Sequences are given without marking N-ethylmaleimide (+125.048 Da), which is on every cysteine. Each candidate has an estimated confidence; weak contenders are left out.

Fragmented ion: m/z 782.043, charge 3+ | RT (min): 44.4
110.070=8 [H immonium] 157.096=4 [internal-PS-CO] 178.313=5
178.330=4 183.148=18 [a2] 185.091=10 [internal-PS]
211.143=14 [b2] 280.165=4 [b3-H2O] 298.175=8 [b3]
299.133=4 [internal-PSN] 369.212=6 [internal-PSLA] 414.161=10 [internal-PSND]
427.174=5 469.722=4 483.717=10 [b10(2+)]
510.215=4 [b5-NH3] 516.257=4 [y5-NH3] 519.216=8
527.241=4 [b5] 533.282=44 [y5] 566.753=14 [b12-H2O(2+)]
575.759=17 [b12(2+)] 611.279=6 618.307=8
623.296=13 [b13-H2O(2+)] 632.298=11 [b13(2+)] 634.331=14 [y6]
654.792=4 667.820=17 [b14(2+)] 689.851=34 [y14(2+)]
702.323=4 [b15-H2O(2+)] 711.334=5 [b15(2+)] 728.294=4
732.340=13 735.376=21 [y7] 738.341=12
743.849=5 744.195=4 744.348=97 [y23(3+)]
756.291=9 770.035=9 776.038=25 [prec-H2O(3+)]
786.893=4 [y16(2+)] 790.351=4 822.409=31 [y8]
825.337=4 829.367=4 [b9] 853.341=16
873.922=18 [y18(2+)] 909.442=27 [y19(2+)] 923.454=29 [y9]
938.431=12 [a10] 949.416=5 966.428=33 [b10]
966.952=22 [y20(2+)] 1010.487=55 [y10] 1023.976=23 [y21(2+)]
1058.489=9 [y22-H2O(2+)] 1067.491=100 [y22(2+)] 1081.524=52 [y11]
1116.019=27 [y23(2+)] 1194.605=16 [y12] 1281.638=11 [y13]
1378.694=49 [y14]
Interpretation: LPSNDASSGHPSLASTSTTPGFGR
Confidence: 99%
Lower-ranked matches: none
Elemental formula: C98H154N30O37
Matched intensity: 88%
Cleavages seen: 18 of 23
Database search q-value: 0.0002
Measured neutral mass: 2343.107 Da
Order not shown by the fragments: P20-R24

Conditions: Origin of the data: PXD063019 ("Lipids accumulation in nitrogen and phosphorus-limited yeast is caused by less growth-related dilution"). Organisms in this study: Yarrowia lipolytica and Rhodotorula toruloides. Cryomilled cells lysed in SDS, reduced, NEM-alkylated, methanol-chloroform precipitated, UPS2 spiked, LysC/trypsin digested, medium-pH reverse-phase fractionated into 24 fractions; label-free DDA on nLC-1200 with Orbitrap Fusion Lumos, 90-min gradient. Sample details: strain: IFO0880; material: cells; method: label-free data-dependent acquisition, Orbitrap Fusion Lumos. Peptides were produced with trypsin as the protease. Fragmentation: HCD.